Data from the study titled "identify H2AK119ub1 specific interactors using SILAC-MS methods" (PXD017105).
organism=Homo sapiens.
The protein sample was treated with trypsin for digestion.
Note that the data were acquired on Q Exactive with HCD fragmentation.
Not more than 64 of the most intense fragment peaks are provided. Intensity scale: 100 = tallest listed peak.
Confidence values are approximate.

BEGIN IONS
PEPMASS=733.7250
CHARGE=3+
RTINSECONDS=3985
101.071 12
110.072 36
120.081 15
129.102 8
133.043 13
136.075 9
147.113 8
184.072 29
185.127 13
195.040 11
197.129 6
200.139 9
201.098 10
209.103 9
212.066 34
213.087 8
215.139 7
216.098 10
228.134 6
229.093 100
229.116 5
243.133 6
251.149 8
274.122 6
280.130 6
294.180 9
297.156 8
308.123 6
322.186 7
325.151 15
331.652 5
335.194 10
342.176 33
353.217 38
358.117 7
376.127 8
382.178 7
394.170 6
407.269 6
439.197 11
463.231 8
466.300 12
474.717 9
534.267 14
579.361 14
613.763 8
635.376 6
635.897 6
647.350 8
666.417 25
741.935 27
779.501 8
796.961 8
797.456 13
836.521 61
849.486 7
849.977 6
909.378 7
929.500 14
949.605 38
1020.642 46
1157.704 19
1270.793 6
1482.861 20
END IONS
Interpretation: NNIC(cam)SQPDLHAIGLSIIPAR(+10)
Estimated confidence: high, 99%
PTMs: carbamidomethylation on C4 and a heavy SILAC label on R20 | Molecular formula: C88[13C]6H157N25[15N]4O29S | Calculated monoisotopic mass: 2198.1505 Da | Error: +1.2 ppm | Bond coverage: 14 of 19 | Protein match: DNA repair protein complementing XP-C cells (XPC, Q01831) | Protein's organism: Homo sapiens | Neutral mass: 2198.153 Da
Annotated peaks:
  101.07 Imm-Q
  110.07 Imm-H
  133.04 Imm-C(cam)
  185.13 y1
  200.14 int. NI-CO
  201.10 a2
  209.10 int. HA
  212.07 b2-NH3
  213.09 int. PD
  216.10 int. SQ
  228.13 int. NI
  229.09 b2
  229.12 int. DL
  251.15 int. LH
  274.12 int. IC(cam)
  322.19 int. LHA
  325.15 b3-NH3
  342.18 b3
  353.22 y3
  358.12 int. C(cam)SQ-H2O
  376.13 int. C(cam)SQ
  463.23 int. PDLH
  466.30 y4
  534.27 int. PDLHA
  635.90 y12^2
  647.35 int. PDLHAI
  666.42 y6
  741.94 y14^2
  779.50 y7
  796.96 y15-H2O^2
  797.46 y15-NH3^2
  836.52 y8
  849.49 y16^2
  929.50 y17^2
  949.61 y9
  1020.64 y10
  1157.70 y11
  1270.79 y12
  1482.86 y14